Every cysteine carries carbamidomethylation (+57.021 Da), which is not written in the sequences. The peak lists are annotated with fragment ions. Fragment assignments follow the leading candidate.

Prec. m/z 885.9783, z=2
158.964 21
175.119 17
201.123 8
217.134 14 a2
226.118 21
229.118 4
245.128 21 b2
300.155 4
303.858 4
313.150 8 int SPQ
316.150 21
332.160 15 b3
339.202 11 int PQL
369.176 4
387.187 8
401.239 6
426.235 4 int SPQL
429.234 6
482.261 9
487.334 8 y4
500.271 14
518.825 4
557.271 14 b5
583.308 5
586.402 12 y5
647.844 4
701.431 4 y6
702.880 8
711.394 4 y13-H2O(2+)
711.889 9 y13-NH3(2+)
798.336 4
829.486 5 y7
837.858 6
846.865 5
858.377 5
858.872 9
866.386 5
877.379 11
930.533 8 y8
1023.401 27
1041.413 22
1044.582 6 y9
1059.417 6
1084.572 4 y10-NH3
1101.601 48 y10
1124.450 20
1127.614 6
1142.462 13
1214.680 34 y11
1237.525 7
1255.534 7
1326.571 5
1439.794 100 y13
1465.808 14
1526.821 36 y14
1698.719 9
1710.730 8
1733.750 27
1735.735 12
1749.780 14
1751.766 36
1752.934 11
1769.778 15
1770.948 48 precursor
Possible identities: {"(+26)-FASPQLGNTQDVALRK": "fairly confident"}
Modifications: an acetaldehyde adduct on the N-terminus
Monoisotopic mass: 1769.9424 Da
Precursor mass error: -0.2 ppm
Protein match: ABC uptake transporter, substrate-binding protein (NVIE_024150, A0A060HND3)
Protein positions: 160-175
Neutral mass: 1769.942 Da
Residues the ladder does not order: F1-A2, P4-Q5, A13-K16

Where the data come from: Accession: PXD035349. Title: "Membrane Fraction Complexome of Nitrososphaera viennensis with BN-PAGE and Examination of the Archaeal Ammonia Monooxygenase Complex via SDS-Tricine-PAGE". Source organism: Nitrososphaera viennensis EN76. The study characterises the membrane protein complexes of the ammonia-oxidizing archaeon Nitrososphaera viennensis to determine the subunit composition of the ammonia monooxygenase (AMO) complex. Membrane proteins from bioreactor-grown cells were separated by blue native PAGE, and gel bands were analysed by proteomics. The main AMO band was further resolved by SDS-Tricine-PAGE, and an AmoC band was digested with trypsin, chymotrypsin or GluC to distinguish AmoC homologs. Recorded for this sample: strain: EN76; material: membrane fraction; medium: freshwater medium with ammonium chloride and pyruvate; setting: continuous bioreactor culture; extract: n-dodecyl-beta-D-maltoside solubilised membrane proteins, gel bands. The protease here was trypsin. Instrument | Q Exactive HF. Charge deconvolution was applied to those fragments whose charge was readable.